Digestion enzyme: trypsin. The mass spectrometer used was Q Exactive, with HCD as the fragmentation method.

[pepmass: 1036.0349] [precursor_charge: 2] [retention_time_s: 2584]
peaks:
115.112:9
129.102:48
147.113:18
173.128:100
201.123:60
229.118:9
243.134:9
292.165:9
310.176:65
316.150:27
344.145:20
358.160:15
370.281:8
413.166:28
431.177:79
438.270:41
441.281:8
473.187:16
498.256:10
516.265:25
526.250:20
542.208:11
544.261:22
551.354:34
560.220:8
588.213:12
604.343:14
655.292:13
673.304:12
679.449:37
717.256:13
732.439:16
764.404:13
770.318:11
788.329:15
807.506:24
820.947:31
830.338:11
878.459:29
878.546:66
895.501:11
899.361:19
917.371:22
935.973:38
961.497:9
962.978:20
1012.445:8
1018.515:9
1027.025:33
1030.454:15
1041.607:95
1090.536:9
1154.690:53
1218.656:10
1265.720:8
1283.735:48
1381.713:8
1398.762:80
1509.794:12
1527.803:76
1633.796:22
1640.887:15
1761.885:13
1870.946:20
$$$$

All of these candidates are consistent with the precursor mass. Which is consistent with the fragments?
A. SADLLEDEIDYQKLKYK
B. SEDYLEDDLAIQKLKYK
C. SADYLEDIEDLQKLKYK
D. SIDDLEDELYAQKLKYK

Choice D (SIDDLEDELYAQKLKYK).

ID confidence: confident, 99%
Ion assignments:
173.128,a2+
1041.607,y8+
1398.762,y11+
431.177,b4+
1527.803,y12+
878.546,y7+
310.176,y2+
201.123,b2+
1154.690,y9+
1283.735,y10+
129.102,y1-H2O+
438.270,y3+
935.973,y15++
679.449,y5+
551.354,y4+
1027.025,precursor-H2O++
820.947,y13++
878.459,y14++
413.166,b4-H2O+
316.150,b3+
516.265,a5+
807.506,y6+
917.371,b8+
1633.796,b14+
544.261,b5+
526.250,b5-H2O+
344.145,internal IDD
962.978,b16++
1870.946,y15+
899.361,b8-H2O+
147.113,y1+
473.187,internal DDLE
1640.887,y13+
788.329,b7+
358.160,internal DLE
1030.454,b9+
655.292,b6-H2O+
764.404,y12++
1761.885,b15+
1509.794,y12-H2O+
673.304,b6+
770.318,b7-H2O+
229.118,internal ID
292.165,y2-H2O+
243.134,internal LE
1012.445,b9-H2O+
1265.720,y10-H2O+
370.281,internal KLK
441.281,internal AQKL